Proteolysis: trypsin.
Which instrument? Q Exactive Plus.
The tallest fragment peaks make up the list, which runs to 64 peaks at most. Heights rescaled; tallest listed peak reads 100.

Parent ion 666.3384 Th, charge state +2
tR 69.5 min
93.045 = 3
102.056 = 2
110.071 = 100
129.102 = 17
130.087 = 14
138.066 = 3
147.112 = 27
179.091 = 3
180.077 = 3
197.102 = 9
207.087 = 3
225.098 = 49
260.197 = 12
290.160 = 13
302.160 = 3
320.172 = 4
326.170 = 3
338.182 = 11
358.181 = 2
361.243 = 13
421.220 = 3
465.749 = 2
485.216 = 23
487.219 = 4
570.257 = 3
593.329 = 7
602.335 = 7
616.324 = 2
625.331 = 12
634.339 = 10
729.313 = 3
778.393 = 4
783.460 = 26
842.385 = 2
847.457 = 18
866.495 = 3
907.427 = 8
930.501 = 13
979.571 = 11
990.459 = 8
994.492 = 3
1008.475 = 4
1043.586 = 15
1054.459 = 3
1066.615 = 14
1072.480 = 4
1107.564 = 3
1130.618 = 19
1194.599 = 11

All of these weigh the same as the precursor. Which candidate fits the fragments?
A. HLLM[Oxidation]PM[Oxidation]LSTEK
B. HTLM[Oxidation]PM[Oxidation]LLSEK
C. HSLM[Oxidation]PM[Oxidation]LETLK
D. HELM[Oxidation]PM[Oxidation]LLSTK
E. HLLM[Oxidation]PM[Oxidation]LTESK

HSLM[Oxidation]PM[Oxidation]LETLK (C).

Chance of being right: 99%
Ions assigned: 102.06: imm(E) | 110.07: imm(H) | 129.10: y1-H2O+ | 130.09: y1-NH3+ | 147.11: y1+ | 197.10: a2+ | 207.09: b2-H2O+ | 225.10: b2+ | 260.20: y2+ | 320.17: b3-H2O+ | 338.18: b3+ | 358.18: int. LM[Oxidation]P | 361.24: y3+ | 421.22: b4-CH4SO+ | 485.22: b4+ | 487.22: int. PM[Oxidation]LE | 634.34: parent-CH4SO++ | 778.39: b7-CH4SO+ | 783.46: y7-CH4SO+ | 842.39: b7+ | 847.46: y7+ | 907.43: b8-CH4SO+ | 994.49: y8+ | 1008.48: b9-CH4SO+ | 1054.46: b9-H2O+ | 1072.48: b9+ | 1194.60: y10+